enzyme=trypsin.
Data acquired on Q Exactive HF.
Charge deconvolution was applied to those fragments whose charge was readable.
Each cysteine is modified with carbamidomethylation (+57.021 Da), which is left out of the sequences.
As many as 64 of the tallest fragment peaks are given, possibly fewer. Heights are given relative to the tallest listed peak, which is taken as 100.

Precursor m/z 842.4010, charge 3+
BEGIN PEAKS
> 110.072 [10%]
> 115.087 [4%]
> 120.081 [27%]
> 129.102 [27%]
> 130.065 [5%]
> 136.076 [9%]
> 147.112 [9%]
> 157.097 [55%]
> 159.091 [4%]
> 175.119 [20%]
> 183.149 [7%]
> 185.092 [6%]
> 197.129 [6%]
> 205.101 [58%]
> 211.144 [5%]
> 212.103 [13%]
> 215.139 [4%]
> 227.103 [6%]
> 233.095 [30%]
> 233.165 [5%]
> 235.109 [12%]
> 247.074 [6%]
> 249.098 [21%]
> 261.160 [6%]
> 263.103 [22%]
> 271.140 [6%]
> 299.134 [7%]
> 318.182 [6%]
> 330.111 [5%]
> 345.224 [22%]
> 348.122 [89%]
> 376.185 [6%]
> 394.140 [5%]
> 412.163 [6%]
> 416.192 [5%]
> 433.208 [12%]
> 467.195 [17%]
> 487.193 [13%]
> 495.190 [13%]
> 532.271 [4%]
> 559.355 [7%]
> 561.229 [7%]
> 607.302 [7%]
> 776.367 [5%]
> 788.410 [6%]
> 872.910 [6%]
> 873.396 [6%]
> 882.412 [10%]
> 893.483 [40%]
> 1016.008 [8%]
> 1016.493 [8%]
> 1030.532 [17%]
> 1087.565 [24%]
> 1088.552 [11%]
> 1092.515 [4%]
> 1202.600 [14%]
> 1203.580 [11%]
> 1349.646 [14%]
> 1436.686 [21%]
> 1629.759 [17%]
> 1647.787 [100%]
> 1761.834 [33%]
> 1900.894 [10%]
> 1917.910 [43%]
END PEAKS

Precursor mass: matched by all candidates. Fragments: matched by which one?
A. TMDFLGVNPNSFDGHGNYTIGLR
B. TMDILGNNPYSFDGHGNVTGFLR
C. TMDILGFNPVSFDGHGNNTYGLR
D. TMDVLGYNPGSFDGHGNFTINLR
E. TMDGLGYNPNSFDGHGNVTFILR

A.

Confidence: high
Fragment matches: 175.119 [y1], 345.224 [y3], 559.355 [y5], 893.483 [y8], 1030.532 [y9], 1087.565 [y10], 1202.600 [y11], 1349.646 [y12], 1436.686 [y13], 1647.787 [y15], 1761.834 [y16], 1917.910 [y18], 1016.008 [y19++], 233.095 [b2], 348.122 [b3], 495.190 [b4], 1629.759 [y15-H2O], 872.910 [y16-NH3++], 1900.894 [y18-NH3], 1203.580 [y22-H2O++], 330.111 [b3-H2O], 205.101 [a2], 467.195 [a4], 129.102 [int. GV-CO], 157.097 [int. GV], 197.129 [int. TI-H2O], 212.103 [int. NP], 215.139 [int. TI], 233.165 [int. FL-CO], 235.109 [int. SF], 247.074 [int. MD], 261.160 [int. FL], 263.103 [int. DF], 271.140 [int. GVN], 299.134 [int. PNS], 318.182 [int. FLG], 376.185 [int. DFL], 394.140 [int. MDF], 433.208 [int. DFLG], 561.229 [int. PNSFD], 110.072 [imm. H], 120.081 [imm. F], 136.076 [imm. Y]